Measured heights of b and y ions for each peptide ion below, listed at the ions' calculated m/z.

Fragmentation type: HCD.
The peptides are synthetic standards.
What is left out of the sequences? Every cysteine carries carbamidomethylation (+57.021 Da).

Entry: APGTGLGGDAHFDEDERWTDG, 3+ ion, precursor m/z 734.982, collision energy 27
169.097 365 b2
191.066 49 y2
226.119 146 b3
327.166 195 b4
384.188 73 b5
467.723 292 b11++
478.193 24 y4
497.272 97 b6
541.257 49 b12++
598.770 73 b13++
634.294 97 y5
703.784 219 y11++
720.805 73 b15++
726.342 268 b9
739.303 536 y12++
763.337 390 y6
796.816 24 y13++
797.379 122 b10
825.327 122 y14++
853.838 780 y15++
863.377 49 b17++
878.364 122 y7
910.380 219 y16++
934.438 49 b11
938.890 682 y17++
989.414 341 y18++
1007.406 171 y8
1017.925 999 y19++
1066.451 97 y20++
1122.433 365 y9
1269.502 414 y10
1406.561 73 y11
1477.598 24 y12

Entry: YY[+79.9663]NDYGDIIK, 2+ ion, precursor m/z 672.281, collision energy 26
147.113 270 y1
260.197 190 y2
373.281 110 y3
407.100 280 b2
488.308 20 y4
521.143 80 b3
545.329 420 y5
636.170 130 b4
708.393 410 y6
799.233 30 b5
823.420 460 y7
937.463 999 y8

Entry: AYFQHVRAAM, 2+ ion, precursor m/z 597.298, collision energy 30
150.058 70 y1
221.095 50 y2
235.108 480 b2
292.133 90 y3
342.684 220 y6++
382.176 150 b3
406.713 110 y7++
448.234 450 y4
451.735 260 b7++
480.248 629 y8++
487.254 330 b8++
510.235 60 b4
522.772 320 b9++
547.302 420 y5
561.779 280 y9++
647.294 120 b5
684.361 999 y6
746.362 140 b6
812.420 529 y7
959.488 659 y8

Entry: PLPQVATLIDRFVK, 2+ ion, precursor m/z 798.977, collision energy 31
147.113 50 y1
211.144 80 b2
436.255 30 b4
535.324 30 b5
549.351 70 y4
606.361 10 b6
645.382 40 y11++
664.378 30 y5
676.390 70 b12++
693.909 999 y12++
750.451 60 y13++
777.462 80 y6
890.546 60 y7
991.594 140 y8
1062.631 220 y9
1161.699 160 y10
1289.758 30 y11
1386.810 120 y12

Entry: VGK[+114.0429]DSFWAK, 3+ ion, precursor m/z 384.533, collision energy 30
147.113 509 y1
157.097 110 b2
200.121 30 b3++
202.618 20 y3++
218.150 639 y2
301.151 90 b5++
399.235 30 b3
404.229 729 y3
498.251 360 y7++
526.762 40 y8++
551.298 220 y4
638.330 370 y5
748.362 30 b6
753.357 999 y6
995.495 80 y7

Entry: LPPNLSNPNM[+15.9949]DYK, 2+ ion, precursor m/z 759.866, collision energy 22
211.144 210 b2
310.176 105 y2
535.324 105 b5
654.798 315 y11++
703.324 999 y12++
736.399 105 b7
783.334 105 y6
984.409 105 y8
1209.557 53 b11
1308.589 368 y11

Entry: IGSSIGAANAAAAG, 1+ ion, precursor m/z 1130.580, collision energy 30
147.076 90 y2
345.177 430 b4
545.268 100 y7
586.320 260 b7
657.357 450 b8
673.326 140 y9
771.400 280 b9
842.437 999 b10
913.474 519 b11
984.511 280 b12
1055.548 160 b13

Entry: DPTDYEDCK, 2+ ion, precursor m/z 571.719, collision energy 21
147.113 110 y1
213.087 470 b2
307.143 869 y2
314.135 470 b3
357.642 20 y5++
422.170 260 y3
429.162 519 b4
465.679 649 y7++
514.206 789 y8++
551.213 470 y4
592.225 250 b5
714.276 879 y5
721.268 160 b6
829.303 999 y6
836.294 539 b7
930.351 919 y7
996.325 70 b8
1027.404 10 y8

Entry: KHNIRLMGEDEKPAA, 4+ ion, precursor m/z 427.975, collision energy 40
161.092 184 y2
217.135 31 b5+++
258.145 999 y3
266.161 123 b2
325.198 169 b5++
380.204 15 b3
381.740 108 b6++
386.240 323 y4
447.261 123 b7++
475.771 261 b8++
493.288 31 b4
515.282 108 y5
540.293 61 b9++
597.806 123 b10++
630.309 77 y6
649.389 31 b5
662.327 61 b11++
893.514 15 b7
950.535 31 b8
1079.578 15 b9
1194.605 77 b10
1323.647 31 b11

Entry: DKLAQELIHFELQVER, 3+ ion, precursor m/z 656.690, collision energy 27
175.119 100 y1
244.129 290 b2
304.162 20 y2
357.213 190 b3
403.230 30 y3
428.250 90 b4
460.745 20 y7++
524.793 210 b9++
529.275 270 y8++
531.289 50 y4
556.309 20 b5
585.817 70 y9++
598.327 50 b10++
642.359 130 y10++
644.373 100 y5
662.848 100 b11++
685.352 40 b6
706.880 100 y11++
719.390 30 b12++
770.910 260 y12++
773.415 140 y6
783.420 40 b13++
798.436 50 b7
806.428 999 y13++
862.970 949 y14++
911.520 110 b8
920.484 240 y7
1057.542 100 y8
1170.627 30 y9

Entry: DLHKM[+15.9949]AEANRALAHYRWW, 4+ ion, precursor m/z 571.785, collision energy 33
205.097 296 y1
229.118 185 b2
356.676 37 b6++
366.177 814 b3
391.176 74 y2
418.540 74 b11+++
421.197 37 b7++
424.204 740 y5++
456.235 74 b12+++
459.722 111 y6++
479.914 37 b13+++
481.918 407 y11+++
494.272 222 b4
516.264 148 y7++
525.600 148 b14+++
547.278 370 y3
548.611 148 y13+++
551.783 444 y8++
597.623 185 y14+++
627.306 148 b11++
629.833 74 y9++
631.988 74 b16+++
640.321 740 y15+++
683.848 148 b12++
686.008 555 y16+++
686.855 74 y10++
710.341 999 y4
712.345 148 b6
719.367 481 b13++
722.373 333 y11++
786.895 185 y12++
787.896 111 b14++
822.413 296 y13++
847.400 148 y5
895.931 148 y14++
918.437 74 y6

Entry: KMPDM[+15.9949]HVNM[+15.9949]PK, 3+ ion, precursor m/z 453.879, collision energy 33
147.113 216 y1
244.166 864 y2
260.143 216 b2
371.189 270 y6++
378.662 54 b6++
391.201 162 y3
444.707 351 y7++
472.222 189 b4
485.218 81 b8++
502.220 189 y8++
505.244 567 y4
550.747 999 y9++
604.312 567 y5
616.267 162 y10++
741.371 324 y6
756.317 81 b6
888.407 81 y7
1003.434 81 y8